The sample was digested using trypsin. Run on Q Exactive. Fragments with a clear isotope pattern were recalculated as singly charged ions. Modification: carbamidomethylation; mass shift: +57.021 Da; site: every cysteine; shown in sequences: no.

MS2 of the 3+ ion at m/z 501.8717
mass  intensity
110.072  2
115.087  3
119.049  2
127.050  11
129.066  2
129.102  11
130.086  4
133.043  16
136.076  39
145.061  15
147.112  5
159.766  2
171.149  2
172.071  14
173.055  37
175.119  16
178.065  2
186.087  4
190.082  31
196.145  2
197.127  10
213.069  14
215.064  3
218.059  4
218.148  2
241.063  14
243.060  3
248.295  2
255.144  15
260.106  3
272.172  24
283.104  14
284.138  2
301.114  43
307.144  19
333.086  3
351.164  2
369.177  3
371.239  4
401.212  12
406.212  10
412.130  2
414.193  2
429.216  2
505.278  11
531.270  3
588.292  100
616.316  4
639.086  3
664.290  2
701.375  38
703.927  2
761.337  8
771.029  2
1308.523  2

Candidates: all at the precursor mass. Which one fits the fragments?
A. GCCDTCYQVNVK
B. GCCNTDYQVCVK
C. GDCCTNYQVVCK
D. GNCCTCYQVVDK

Chosen: C (GDCCTNYQVVCK). Matching b and y ions: 2 for A, 4 for B, 6 for C and 2 for D.

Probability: 99%
Assigned peaks: 129.102 (y1-H2O), 130.086 (y1-NH3), 133.043 (imm. C(cam)), 136.076 (imm. Y), 145.061 (a2), 147.112 (y1), 173.055 (b2), 307.144 (y2), 333.086 (b3), 406.212 (y3), 505.278 (y4), 616.316 (y5-NH3)